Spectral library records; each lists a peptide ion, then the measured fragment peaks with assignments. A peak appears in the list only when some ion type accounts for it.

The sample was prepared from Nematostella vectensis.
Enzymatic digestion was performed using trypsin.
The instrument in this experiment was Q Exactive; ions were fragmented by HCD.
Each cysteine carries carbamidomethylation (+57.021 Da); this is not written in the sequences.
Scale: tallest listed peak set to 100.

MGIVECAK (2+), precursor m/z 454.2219
72.081 28 imm(V)
84.045 6 imm(E-H2O)
84.081 11 imm(K-NH3)
86.097 100 imm(L/I)
102.055 6 imm(E)
104.053 79 imm(M)
129.102 13 y1-H2O
130.087 2 y1-NH3
147.113 6 y1
161.074 3 a2
185.164 11 internal IV-CO
189.069 23 b2
201.123 6 y2-NH3
213.159 6 internal IV
218.149 3 y2
229.118 6 internal VE
302.153 7 b3
360.191 2 y6^2
378.180 16 y3
489.211 5 y4-H2O
507.221 12 y4
606.292 26 y5
719.374 6 y6
776.396 17 y7
Probability correct: 99%

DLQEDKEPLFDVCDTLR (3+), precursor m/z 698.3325
175.119 30 y1
183.149 10 internal PL-CO
187.144 100 internal TL-CO
201.124 64 a2
211.144 5 internal PL
215.139 25 internal TL
229.119 20 b2
263.103 6 internal FD
389.251 19 y3
504.279 19 y4
664.306 54 y5
763.381 31 y6
840.372 5 b7-H2O
858.382 30 b7
878.403 47 y7
1025.467 25 y8
1068.520 13 b9
1235.601 19 y10
Probability correct: 99%

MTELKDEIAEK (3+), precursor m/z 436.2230
102.055 19 imm(E)
104.053 97 imm(M)
129.102 100 y1-H2O
130.087 41 y1-NH3
147.113 58 y1
205.100 19 a2
258.143 15 y2-H2O
276.155 10 y2
347.192 18 y3
473.264 11 y8^2
528.784 35 y9-H2O^2
571.306 7 y5-H2O
579.306 8 y10-H2O^2
588.313 42 y10^2
704.340 20 y6
832.436 20 y7
945.521 10 y8
Probability correct: 99%